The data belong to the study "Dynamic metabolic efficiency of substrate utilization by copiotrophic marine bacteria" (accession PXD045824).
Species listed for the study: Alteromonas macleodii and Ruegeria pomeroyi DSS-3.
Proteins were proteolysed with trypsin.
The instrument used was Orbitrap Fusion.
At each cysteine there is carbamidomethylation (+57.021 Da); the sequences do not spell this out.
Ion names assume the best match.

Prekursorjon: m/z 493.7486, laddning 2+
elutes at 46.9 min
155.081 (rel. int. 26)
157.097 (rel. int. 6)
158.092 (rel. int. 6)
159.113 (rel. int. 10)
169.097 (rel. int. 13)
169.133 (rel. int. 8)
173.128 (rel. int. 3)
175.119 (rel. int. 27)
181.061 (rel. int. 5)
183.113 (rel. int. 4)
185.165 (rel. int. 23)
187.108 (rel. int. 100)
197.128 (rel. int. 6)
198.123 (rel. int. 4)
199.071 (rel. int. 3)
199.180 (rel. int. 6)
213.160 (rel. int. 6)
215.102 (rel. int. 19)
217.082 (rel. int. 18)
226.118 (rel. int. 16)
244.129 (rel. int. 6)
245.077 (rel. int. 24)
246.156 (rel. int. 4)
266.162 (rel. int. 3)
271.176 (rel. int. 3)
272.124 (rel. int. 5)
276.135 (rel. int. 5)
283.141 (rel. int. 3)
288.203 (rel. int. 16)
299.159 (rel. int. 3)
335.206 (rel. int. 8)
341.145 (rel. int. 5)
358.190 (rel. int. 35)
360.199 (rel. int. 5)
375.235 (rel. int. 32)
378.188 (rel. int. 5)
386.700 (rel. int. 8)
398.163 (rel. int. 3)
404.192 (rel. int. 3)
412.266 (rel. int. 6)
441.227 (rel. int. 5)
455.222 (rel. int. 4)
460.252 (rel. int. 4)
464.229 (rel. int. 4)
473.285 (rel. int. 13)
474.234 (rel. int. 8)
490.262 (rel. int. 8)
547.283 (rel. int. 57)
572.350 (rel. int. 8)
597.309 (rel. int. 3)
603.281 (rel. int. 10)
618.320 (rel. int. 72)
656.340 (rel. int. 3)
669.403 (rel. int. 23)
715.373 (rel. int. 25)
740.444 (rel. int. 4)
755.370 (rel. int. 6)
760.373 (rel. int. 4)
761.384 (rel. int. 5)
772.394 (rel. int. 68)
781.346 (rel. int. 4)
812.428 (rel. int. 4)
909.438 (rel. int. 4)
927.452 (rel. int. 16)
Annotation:
  175.119 y1 +R
  288.203 y2 +L
  375.235 y3 +S
  490.262 y4 +D
  547.283 y5 +G
  618.320 y6 +A
  715.373 y7 +P
  358.190 y7^2
  772.394 y8 +G
  386.700 y8^2
  215.102 b2 +DV
  272.124 b3 +G
  158.092 y1-NH3
  271.176 y2-NH3
  755.370 y8-NH3
  378.188 y8-NH3^2
  187.108 a2
  244.129 a3
  155.081 int(GP)
  157.097 int(VG)
  169.097 int(PA)
  226.118 int(GPA)
  283.141 int(GPAG)
  341.145 int(PAGD)
First choice: DVGPAGDSLR
Confidence: 99%
Elemental formula: C40H67N13O16 | Calculated monoisotopic mass: 985.4829 Da | Error: -0.2 ppm | Bond coverage: 8 of 9 | Stretches of unproven order: D1-V2
Another precursor seems to contribute: DEAPVLNAR (2+), giving b2 245.077, y2 246.156, y3 360.199, y4 473.285, y5 572.350, y6 669.403, y7 740.444